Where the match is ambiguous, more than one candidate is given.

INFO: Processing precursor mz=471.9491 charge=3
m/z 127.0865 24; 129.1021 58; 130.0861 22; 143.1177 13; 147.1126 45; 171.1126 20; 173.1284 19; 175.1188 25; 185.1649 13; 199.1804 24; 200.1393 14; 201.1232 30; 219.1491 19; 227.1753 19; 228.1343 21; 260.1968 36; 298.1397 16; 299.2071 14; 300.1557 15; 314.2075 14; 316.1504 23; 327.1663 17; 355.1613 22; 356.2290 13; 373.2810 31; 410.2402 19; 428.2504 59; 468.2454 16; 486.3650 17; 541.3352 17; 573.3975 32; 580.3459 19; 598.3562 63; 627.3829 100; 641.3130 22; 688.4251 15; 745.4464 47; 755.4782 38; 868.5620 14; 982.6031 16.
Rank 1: KGIELGAGN(deam)SILIK 99%
Elemental formula: C63H112N16O20 | Precursor error: +1.1 ppm | Bonds covered: 11 of 13 | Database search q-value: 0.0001 | Source protein: Enolase (eno, Q8RI55) | Location: 330-343 | Neutral mass: 1412.825 Da | Residues whose order the peaks leave open: K1-I3
Explained peaks:
m/z 127.0865 24 "none"; 129.1021 58 "y1-18"; 130.0861 22 "y1-17"; 143.1177 13 "int GI-28"; 147.1126 45 "y1"; 171.1126 20 "int GI"; 173.1284 19 "int SI-28"; 175.1188 25 "none"; 185.1649 13 "none"; 199.1804 24 "int IL-28"; 200.1393 14 "none"; 201.1232 30 "int SI"; 219.1491 19 "none"; 227.1753 19 "int IL"; 228.1343 21 "none"; 260.1968 36 "y2"; 298.1397 16 "int N(deam)SI-18"; 299.2071 14 "b3"; 300.1557 15 "int GIE"; 314.2075 14 "int SIL"; 316.1504 23 "int N(deam)SI"; 327.1663 17 "none"; 355.1613 22 "none"; 356.2290 13 "none"; 373.2810 31 "y3"; 410.2402 19 "b4-18"; 428.2504 59 "b4"; 468.2454 16 "none"; 486.3650 17 "y4"; 541.3352 17 "b5"; 573.3975 32 "y5"; 580.3459 19 "b6-18"; 598.3562 63 "b6"; 627.3829 100 "none"; 641.3130 22 "none"; 688.4251 15 "y6"; 745.4464 47 "y7"; 755.4782 38 "none"; 868.5620 14 "none"; 982.6031 16 "none".

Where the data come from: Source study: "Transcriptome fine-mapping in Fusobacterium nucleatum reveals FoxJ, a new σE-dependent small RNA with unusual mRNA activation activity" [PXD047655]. In terms of species, the sample is from Fusobacterium nucleatum subsp. nucleatum ATCC 23726. Conditions of this sample: strain: ATCC 23726; material: cells; genome: NZ_CP028109.1. The proteins were cleaved with trypsin. Tandem mass spectra were obtained on Orbitrap Fusion by means of HCD fragmentation.